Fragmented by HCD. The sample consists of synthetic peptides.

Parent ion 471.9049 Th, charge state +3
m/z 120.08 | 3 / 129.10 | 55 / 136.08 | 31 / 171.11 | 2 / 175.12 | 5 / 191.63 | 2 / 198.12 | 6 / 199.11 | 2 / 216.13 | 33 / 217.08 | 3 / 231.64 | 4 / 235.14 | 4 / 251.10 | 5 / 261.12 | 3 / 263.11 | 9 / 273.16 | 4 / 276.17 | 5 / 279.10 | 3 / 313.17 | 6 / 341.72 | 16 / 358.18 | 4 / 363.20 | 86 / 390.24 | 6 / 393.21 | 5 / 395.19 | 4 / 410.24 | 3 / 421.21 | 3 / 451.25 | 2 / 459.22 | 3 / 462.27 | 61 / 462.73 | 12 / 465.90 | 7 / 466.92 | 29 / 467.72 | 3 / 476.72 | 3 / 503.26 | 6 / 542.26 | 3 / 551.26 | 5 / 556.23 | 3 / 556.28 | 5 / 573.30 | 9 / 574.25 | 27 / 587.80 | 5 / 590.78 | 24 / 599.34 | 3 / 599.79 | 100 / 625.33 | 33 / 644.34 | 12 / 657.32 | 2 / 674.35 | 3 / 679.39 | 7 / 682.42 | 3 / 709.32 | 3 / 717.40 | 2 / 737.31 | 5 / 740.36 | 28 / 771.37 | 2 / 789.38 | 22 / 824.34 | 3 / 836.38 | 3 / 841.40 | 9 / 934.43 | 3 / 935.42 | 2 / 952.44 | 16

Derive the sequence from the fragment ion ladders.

Precursor neutral mass is 1412.693 Da (m/z 471.9049, charge state 3+).

The y series goes from the C-terminus, and its starting value is water plus a proton (19.018):
y1 175.12: +156.10 = R
y2 276.17: +101.05 = T
y3 363.20: +87.03 = S
y4 462.27: +99.07 = V
y5 625.33: +163.06 = Y
y6 740.36: +115.03 = D
y7 841.40: +101.04 = T
What remains between the final y ion and the whole peptide (MH+)? 572.30 = a stretch that the mass alone does not identify

b-ion series, N-terminus onward, starting at 1.007 (a proton):
b2 216.13: +215.12 = a gap that may be K + S (this step gives no order)
b4 410.24: +194.11 = a gap consistent with P + P
b5 573.30: +163.06 = Y
b6 674.35: +101.05 = T
b7 789.38: +115.03 = D
b8 952.44: +163.06 = Y

These steps get as far as [215.12 Da][194.11 Da]YTDYVSTR, leaving the gaps open.

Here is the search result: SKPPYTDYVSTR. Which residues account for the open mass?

215.12 Da is SK, whose residues add up to 215.127.
194.11 Da is PP, whose residues add up to 194.106.
Whole peptide: calculated 1412.694 Da, measured 1412.693.

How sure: good
Identified fragments: 175.12: y1 +R, 276.17: y2 +T, 363.20: y3 +S, 462.27: y4 +V, 231.64: y4 2+, 625.33: y5 +Y, 313.17: y5 2+, 740.36: y6 +D, 841.40: y7 +T, 421.21: y7 2+, 551.26: y9 2+ +PY, 599.79: y10 2+ +P, 216.13: b2 +SK, 410.24: b4 +PP, 573.30: b5 +Y, 674.35: b6 +T, 789.38: b7 +D, 395.19: b7 2+, 952.44: b8 +Y, 476.72: b8 2+, 542.26: y9-H2O 2+, 590.78: y10-H2O 2+, 198.12: b2-H2O, 199.11: b2-NH3, 393.21: b4-NH3, 556.28: b5-NH3, 657.32: b6-NH3, 771.37: b7-H2O, 934.43: b8-H2O, 935.42: b8-NH3, 467.72: b8-H2O 2+, 465.90: precursor-H2O 3+, 217.08: internal TD, 251.10: internal DY-CO, 261.12: internal PY, 279.10: internal DY, 358.18: internal PPY, 459.22: internal PPYT, 574.25: internal PPYTD, 737.31: internal PPYTDY, 136.08: imm Y